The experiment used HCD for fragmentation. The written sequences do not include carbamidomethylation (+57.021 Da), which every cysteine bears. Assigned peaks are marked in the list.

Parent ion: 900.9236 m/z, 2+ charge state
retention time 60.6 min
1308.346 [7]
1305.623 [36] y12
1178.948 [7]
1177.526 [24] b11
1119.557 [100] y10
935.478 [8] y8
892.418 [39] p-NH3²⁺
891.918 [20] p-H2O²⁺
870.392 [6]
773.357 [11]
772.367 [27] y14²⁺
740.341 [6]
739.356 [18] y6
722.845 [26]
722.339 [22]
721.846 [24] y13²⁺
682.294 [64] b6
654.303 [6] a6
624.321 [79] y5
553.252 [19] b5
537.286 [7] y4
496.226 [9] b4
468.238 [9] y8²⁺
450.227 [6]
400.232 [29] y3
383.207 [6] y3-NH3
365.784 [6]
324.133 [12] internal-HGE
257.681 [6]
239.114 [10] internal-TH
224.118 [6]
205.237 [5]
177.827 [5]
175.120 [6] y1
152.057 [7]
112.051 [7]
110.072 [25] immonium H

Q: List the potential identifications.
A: WATHGEPSPVN[Deamidated]SHPQR
Conf.: 99%
Also possible: n/a

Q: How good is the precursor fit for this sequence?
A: The error is -0.7 ppm relative to the theoretical m/z of 900.9242.